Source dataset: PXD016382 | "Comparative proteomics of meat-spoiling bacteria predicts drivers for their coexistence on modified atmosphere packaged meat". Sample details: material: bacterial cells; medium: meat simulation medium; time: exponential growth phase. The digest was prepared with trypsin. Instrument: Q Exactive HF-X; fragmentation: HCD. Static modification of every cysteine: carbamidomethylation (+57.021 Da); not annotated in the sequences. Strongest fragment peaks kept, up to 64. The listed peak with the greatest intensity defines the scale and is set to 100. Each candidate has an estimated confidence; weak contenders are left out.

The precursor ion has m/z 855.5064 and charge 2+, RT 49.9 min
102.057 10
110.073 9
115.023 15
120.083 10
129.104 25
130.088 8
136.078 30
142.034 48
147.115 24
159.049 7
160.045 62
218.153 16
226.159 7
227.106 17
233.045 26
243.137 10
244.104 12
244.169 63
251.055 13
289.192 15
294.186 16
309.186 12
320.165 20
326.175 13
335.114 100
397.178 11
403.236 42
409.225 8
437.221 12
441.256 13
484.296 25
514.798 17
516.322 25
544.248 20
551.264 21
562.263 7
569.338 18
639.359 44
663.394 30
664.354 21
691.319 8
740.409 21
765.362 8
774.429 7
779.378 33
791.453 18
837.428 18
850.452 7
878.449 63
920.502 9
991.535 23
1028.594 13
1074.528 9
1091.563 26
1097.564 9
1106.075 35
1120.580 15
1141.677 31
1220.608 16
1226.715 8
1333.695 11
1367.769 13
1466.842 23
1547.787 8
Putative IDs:
#1 RVLN(deam)STTALALPEVPK 85%
Modifications: deamidation on N4
Formula: C76H132N20O24
Calculated monoisotopic mass: 1708.9723 Da
Precursor mass error: +15.1 ppm
Taxon: Brochothrix thermosphacta
Order taken from the database: R1-N4, S5-A10, P12-E13
Peak annotations: 147.115 y1 | 244.169 y2 | 569.338 y5 | 1226.715 y12 | 484.296 b4 | 1028.594 b10 | 514.798 b10++ | 1141.677 b11 | 1367.769 b13 | 1466.842 b14 | 129.104 y1-H2O | 130.088 y1-NH3 | 226.159 y2-H2O | 102.057 E immonium